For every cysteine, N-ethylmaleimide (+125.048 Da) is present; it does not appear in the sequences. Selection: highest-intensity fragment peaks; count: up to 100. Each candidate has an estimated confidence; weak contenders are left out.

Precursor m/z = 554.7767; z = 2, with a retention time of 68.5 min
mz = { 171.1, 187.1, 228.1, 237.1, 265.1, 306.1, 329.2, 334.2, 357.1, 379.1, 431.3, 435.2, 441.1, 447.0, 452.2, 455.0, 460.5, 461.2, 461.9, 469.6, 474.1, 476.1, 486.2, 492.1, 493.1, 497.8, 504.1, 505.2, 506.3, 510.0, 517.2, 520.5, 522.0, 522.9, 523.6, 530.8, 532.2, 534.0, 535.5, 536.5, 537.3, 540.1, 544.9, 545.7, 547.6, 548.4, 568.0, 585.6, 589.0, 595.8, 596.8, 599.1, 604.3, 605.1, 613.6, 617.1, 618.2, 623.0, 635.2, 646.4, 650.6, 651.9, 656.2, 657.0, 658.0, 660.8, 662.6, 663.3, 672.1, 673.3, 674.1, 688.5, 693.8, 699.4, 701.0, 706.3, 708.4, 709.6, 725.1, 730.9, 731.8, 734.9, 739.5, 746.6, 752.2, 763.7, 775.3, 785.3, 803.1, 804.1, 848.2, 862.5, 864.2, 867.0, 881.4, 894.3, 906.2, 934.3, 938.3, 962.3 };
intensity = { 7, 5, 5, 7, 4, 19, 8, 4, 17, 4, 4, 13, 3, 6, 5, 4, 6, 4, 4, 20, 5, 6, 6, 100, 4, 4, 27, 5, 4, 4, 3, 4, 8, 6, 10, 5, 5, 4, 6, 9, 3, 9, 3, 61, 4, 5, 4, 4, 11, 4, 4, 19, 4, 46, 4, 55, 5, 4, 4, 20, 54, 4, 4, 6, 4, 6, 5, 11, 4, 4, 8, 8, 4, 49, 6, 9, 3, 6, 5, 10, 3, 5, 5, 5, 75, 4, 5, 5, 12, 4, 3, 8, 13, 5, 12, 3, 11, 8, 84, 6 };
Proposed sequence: GIGEFLGEMR
ID confidence: 99%
PTMs: none | Chemical formula: C48H77N13O15S | Calculated mass: 1107.5383 Da | Error: +0.5 ppm | Explained intensity: 56% | Backbone bonds with an ion: 8 of 9 | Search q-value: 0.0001 | Measured neutral mass: 1107.539 Da
Peak identities: 171.1 is b2; 228.1 is b3; 306.1 is y2; 329.2 is a4; 357.1 is b4; 435.2 is y3; 469.6 is y8++; 492.1 is y4; 493.1 is y4 13C; 504.1 is b5; 505.2 is b5 13C; 545.7 is parent-H2O++; 599.1 is b6-H2O; 605.1 is y5; 617.1 is b6; 618.2 is b6 13C; 656.2 is b7-H2O; 752.2 is y6; 785.3 is b8-H2O; 803.1 is b8; 804.1 is b8 13C; 864.2 is y7-NH3; 881.4 is y7; 906.2 is a9; 934.3 is b9; 938.3 is y8

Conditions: The proteins had been digested by trypsin. The spectra come from Orbitrap Fusion Lumos, and fragmentation was by CID. Expect fragment mass errors of up to 0.5 m/z.